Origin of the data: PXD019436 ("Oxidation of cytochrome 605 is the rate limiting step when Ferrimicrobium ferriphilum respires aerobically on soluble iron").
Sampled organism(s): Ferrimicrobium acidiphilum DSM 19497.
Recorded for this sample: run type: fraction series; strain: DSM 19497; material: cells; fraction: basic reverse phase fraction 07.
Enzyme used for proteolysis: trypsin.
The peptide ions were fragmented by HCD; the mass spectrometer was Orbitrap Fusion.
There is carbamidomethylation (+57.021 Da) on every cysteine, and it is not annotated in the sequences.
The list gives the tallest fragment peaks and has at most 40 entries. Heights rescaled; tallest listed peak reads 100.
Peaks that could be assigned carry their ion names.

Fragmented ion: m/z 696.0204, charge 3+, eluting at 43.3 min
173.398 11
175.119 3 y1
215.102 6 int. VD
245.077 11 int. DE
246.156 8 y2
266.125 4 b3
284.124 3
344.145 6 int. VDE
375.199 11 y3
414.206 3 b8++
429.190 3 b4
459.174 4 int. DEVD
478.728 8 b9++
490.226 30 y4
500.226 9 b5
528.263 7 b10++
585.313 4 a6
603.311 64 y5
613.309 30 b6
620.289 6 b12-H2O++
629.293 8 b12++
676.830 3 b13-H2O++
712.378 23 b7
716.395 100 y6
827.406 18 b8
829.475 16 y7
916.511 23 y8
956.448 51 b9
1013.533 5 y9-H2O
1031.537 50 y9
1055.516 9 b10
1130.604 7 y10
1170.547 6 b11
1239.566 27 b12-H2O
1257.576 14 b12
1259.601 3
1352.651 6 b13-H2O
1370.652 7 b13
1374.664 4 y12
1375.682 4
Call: GHAYAIVDEVDSILIDEAR - 0.99
Mods: none
Molecular formula: C91H144N24O32
Monoisotopic mass: 2085.0378 Da
Explained intensity: 96%
Bond coverage: 16 of 18
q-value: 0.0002
Organism: Ferrimicrobium acidiphilum
Observed mass: 2085.039 Da
Order taken from the database: G1-A3